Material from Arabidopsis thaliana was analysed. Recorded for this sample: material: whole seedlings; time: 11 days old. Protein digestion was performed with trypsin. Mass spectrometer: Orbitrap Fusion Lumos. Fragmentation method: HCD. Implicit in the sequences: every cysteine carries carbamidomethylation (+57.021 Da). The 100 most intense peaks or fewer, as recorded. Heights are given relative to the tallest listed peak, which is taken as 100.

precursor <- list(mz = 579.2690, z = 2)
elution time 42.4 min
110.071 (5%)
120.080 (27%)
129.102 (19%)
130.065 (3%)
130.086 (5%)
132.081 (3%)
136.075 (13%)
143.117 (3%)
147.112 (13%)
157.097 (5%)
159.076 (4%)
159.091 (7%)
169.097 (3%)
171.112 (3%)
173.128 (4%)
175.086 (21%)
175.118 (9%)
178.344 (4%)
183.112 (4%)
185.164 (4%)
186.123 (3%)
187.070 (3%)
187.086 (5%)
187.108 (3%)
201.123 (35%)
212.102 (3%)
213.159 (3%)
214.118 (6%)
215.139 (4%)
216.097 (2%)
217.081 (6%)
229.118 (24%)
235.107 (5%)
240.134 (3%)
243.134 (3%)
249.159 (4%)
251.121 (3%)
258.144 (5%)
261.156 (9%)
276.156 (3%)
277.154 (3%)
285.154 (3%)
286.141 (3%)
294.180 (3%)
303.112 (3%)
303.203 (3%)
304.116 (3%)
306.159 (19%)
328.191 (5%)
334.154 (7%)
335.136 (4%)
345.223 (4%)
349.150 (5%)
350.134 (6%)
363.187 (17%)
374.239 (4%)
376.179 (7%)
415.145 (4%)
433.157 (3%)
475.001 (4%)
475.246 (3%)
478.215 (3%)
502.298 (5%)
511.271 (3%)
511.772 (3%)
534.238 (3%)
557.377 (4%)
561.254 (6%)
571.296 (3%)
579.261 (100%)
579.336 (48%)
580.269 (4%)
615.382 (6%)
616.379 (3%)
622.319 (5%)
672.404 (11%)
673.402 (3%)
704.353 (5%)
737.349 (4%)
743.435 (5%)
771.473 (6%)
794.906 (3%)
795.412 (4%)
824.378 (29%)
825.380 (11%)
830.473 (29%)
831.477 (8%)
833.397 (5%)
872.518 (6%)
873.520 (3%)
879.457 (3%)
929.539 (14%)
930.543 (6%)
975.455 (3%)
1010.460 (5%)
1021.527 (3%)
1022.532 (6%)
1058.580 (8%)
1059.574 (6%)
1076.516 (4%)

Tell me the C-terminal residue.
K, that is, lysine.

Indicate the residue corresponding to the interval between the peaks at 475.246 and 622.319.
The residue matching the gap of 147.073 is phenylalanine (F), residue mass 147.068.

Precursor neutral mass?
Applying (m/z − 1.00728) × 2 yields 1156.523 Da.

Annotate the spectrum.
y1	147.112
y2	261.156
y3	376.179
y4	475.246
y5	622.319
y6	737.349
y7	824.378
y8	1010.460
b2	334.154
y1-H2O	129.102
y1-NH3	130.086
a2	306.159
internal-SDF	350.134
F immonium	120.080
W immonium	159.091
y7 M+1	825.380

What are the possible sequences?
FWSDFVDNK
How sure: 99%
Probably co-isolated: VGETVDLVGLR [z=2] - b2 157.097, y1 175.118, b3 286.141, y3 345.223, y5 557.377, y6 672.404, y7 771.473, y8 872.518, y10 1058.580